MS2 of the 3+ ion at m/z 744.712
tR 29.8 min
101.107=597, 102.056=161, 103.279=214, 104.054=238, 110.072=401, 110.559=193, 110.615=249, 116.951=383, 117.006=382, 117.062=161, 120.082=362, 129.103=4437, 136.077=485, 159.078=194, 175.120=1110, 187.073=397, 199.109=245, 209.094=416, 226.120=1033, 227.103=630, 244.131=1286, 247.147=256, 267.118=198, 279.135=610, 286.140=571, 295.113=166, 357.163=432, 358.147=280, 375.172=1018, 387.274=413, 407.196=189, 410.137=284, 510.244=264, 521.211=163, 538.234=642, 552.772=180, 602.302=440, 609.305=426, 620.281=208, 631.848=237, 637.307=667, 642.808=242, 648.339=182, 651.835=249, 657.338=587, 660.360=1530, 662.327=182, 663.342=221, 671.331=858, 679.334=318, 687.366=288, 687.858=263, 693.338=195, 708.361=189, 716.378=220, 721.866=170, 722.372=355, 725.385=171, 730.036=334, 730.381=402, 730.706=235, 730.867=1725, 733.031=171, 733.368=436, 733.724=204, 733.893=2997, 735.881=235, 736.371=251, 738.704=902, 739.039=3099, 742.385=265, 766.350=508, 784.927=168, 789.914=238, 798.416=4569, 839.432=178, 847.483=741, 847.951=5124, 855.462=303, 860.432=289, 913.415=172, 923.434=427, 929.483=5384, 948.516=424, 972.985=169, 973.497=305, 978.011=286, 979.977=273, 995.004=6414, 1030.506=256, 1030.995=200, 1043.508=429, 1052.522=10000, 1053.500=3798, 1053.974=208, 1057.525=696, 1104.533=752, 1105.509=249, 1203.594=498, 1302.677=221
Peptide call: KDMYVEFGGTRTPSFELVR
Chance of being right: 0.99
Could also be: none close
Modifications: none
Calculated mass: 2231.1045 Da
Intensity explained: 68%
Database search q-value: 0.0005
Measured neutral mass: 2231.114 Da
Residues the ladder does not order: G9-R11, P13-E16
Peak assignments: 101.107 is a1 | 102.056 is Imm-E | 104.054 is Imm-M | 120.082 is Imm-F | 136.077 is Imm-Y | 159.078 is GT internal | 175.120 is y1 | 199.109 is TP internal | 226.120 is b2-H2O | 227.103 is b2-NH3 | 244.131 is b2 | 267.118 is MY-CO internal | 286.140 is TPS internal | 295.113 is MY internal | 357.163 is b3-H2O | 358.147 is b3-NH3 | 375.172 is b3 | 387.274 is y3 | 410.137 is DMY internal | 510.244 is a4 | 521.211 is b4-NH3 | 538.234 is b4 | 620.281 is b5-NH3 | 631.848 is y11++ | 637.307 is b5 | 642.808 is b11++ | 660.360 is y12++ | 693.338 is b12++ | 725.385 is y13-NH3++ | 733.893 is y13++ | 738.704 is parent-H2O+++ | 739.039 is parent-NH3+++ | 766.350 is b6 | 789.914 is y14-NH3++ | 798.416 is y14++ | 839.432 is y15-NH3++ | 847.483 is y7 | 847.951 is y15++ | 913.415 is b7 | 923.434 is b16++ | 929.483 is y16++ | 948.516 is y8 | 979.977 is b17++ | 995.004 is y17++ | 1043.508 is y18-H2O++ | 1052.522 is y18++ | 1302.677 is y12-NH3

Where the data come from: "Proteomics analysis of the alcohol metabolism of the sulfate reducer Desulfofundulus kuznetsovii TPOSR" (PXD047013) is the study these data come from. Species: Desulfofundulus sp. TPOSR. The sample: strain: TPOSR (DSM 110707); genome: GCF_011393055.1; material: cells; treatment: methanol (20 mM) as electron donor; time: mid-exponential phase. Protein digestion was performed with trypsin. Run on Orbitrap Exploris 480, fragmented with HCD.